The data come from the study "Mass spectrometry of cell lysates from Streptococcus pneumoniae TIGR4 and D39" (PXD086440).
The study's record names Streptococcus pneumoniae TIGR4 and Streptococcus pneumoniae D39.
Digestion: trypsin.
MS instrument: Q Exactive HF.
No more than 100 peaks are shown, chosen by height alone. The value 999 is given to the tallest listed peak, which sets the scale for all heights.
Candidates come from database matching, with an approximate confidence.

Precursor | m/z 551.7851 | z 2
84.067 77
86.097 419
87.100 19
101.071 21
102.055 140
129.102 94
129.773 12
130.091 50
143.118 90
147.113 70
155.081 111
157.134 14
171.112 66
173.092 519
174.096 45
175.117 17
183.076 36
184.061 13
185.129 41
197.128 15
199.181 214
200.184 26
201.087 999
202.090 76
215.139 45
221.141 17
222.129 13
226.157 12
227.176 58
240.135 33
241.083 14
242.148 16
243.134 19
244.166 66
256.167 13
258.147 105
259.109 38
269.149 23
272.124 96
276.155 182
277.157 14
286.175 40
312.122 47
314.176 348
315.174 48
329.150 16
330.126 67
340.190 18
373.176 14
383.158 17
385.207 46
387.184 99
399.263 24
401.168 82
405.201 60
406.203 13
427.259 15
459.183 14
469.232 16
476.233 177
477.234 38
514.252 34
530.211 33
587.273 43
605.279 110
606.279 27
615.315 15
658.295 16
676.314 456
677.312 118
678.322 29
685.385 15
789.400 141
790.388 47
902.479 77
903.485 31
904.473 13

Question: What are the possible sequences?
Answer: AELIAEAEEK (0.99)

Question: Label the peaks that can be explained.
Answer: 147.113 (y1) | 276.155 (y2) | 405.201 (y3) | 476.233 (y4) | 605.279 (y5) | 676.314 (y6) | 789.400 (y7) | 902.479 (y8) | 201.087 (b2) | 427.259 (b4) | 129.102 (y1-H2O) | 258.147 (y2-H2O) | 387.184 (y3-H2O) | 587.273 (y5-H2O) | 183.076 (b2-H2O) | 173.092 (a2) | 286.175 (a3) | 399.263 (a4) | 157.134 (int(IA-CO)) | 185.129 (int(IA)) | 199.181 (int(LI-CO)) | 215.139 (int(EL-CO)) | 227.176 (int(LI)) | 243.134 (int(EL)) | 272.124 (int(AEA)) | 385.207 (int(IAEA)) | 401.168 (int(AEAE)) | 86.097 (immonium L/I) | 102.055 (immonium E) | 87.100 (immonium L/I isotope) | 174.096 (a2 isotope) | 200.184 (int(LI-CO) isotope) | 202.090 (b2 isotope) | 277.157 (y2 isotope) | 406.203 (y3 isotope) | 477.234 (y4 isotope) | 606.279 (y5 isotope) | 677.312 (y6 isotope) | 678.322 (y6 2nd isotope) | 903.485 (y8 isotope)

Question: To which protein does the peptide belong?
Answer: Xaa-Pro dipeptidyl-peptidase (pepX, Q04L26, Streptococcus pneumoniae), residues 254 to 263.

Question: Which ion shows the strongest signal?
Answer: The ion at m/z 201.087 is b2, corresponding to the first 2 residues (AE), charge 1+.

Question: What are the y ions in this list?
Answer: y1, y2, y3, y4, y5, y6, y7 and y8.